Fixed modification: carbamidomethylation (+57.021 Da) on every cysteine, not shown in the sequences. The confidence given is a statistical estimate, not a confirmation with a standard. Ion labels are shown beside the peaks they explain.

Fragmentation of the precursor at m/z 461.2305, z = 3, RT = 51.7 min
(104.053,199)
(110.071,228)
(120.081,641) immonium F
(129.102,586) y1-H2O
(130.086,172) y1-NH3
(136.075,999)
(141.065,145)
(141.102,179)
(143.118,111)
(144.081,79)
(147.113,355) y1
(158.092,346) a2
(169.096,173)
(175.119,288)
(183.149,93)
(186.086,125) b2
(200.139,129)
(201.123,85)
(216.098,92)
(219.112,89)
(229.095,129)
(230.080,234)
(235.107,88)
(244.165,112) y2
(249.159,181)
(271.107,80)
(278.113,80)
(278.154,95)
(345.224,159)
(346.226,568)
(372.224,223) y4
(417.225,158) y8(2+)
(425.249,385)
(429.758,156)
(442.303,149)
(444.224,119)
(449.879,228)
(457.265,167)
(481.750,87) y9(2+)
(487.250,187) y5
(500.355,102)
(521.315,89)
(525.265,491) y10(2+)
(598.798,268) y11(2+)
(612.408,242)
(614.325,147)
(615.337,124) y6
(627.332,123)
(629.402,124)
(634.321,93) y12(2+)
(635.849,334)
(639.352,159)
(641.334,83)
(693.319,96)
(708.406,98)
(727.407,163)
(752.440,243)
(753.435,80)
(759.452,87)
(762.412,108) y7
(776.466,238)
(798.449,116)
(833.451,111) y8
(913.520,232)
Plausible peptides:
1. NAFSEAFKN[Deamidated]AGPK: very strong
Modified residues: deamidation on N9; Calculated monoisotopic mass: 1380.6674 Da; Intensity explained: 33%; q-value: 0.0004; Observed mass: 1380.670 Da; Stretches of unproven order: A10-G11

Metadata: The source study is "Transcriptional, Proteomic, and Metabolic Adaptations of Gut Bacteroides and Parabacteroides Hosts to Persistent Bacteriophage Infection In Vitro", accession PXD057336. The digesting enzyme was trypsin. MS instrument: Orbitrap Exploris 480 | fragmentation: HCD.